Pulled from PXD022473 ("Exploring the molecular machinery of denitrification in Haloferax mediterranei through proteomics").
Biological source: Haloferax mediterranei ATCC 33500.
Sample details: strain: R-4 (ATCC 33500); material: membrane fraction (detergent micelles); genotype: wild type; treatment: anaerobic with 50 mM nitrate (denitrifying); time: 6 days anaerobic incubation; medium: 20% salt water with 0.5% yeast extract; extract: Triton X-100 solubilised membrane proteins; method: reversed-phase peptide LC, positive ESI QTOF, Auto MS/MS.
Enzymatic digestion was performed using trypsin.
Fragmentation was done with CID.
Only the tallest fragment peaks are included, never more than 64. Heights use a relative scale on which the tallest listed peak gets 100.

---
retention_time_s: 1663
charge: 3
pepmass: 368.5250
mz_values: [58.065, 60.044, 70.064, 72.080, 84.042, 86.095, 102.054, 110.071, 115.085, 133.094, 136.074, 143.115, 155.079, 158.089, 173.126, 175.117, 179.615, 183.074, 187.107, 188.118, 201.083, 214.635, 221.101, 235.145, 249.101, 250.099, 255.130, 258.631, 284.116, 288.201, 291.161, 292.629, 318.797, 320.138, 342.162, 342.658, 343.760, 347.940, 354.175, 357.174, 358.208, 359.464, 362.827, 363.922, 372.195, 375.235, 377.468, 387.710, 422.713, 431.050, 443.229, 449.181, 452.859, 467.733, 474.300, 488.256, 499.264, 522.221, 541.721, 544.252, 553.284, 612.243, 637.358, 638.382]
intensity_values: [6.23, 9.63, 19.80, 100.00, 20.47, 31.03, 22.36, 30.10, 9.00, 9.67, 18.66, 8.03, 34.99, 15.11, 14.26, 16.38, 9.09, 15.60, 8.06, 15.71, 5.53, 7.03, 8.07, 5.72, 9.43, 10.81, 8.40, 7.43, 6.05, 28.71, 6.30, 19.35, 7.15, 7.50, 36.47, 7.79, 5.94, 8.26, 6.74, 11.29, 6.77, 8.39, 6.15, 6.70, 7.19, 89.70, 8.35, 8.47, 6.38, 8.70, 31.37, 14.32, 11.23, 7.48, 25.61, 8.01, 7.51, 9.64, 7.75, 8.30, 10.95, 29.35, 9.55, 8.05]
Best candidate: EAEHYVSIR, 90%
Precursor error: +11.3 ppm
Matched intensity: 57%
Explained peaks: 60.04 is immonium S, 72.08 is immonium V, 84.04 is immonium E-H2O, 86.10 is immonium L/I, 102.05 is a1, 110.07 is immonium H, 136.07 is immonium Y, 158.09 is y1-NH3, 175.12 is y1, 183.07 is b2-H2O, 187.11 is internal VS, 188.12 is y3++, 201.08 is b2, 288.20 is y2, 358.21 is y3-NH3, 375.24 is y3, 387.71 is y6++, 443.23 is y7-H2O++, 449.18 is b4-H2O, 474.30 is y4, 612.24 is b5-H2O, 637.36 is y5